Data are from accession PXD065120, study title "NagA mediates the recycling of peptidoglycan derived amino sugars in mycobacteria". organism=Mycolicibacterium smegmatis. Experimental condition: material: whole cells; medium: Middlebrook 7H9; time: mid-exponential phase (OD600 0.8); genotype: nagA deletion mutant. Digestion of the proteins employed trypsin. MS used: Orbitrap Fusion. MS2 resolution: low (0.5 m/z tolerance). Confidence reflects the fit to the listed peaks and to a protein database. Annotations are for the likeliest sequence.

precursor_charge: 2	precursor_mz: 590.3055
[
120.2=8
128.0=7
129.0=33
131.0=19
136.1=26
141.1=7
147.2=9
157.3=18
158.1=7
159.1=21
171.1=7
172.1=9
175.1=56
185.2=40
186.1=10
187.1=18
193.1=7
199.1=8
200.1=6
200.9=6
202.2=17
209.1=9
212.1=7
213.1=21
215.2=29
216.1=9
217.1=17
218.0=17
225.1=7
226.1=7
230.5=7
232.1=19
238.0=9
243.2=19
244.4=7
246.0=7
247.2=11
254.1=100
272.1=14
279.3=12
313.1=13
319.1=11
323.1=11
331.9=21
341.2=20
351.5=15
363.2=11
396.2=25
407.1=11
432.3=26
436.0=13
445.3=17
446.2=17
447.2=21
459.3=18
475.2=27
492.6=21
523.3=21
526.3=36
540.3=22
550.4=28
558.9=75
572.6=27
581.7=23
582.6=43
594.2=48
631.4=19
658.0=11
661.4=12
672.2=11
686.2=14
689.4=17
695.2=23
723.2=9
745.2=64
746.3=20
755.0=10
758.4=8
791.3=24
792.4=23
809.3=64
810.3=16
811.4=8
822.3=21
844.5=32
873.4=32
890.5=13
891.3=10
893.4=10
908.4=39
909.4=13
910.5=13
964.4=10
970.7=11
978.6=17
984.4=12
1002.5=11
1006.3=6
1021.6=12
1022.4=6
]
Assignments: y1-H2O at 129.0; a2 at 131.0; b2-H2O at 141.1; y1 at 147.2; b2 at 159.1; y2 at 218.0; b3-H2O at 254.1; b3 at 272.1; y4 at 436.0; y5 at 523.3; y6 at 594.2; y7 at 695.2; y8 at 809.3; y8 M+1 at 810.3; b9-H2O at 873.4; y9 at 908.4; y9 M+1 at 909.4; y10 at 1021.6
Possible identities:
1. GTIVNTASM(+15.99)AAK - high
Chemical formula: C48H86N14O18S | Mass error: -0.1 ppm | Explained intensity: 26% | Organism: Mycolicibacterium smegmatis | Observed mass: 1178.596 Da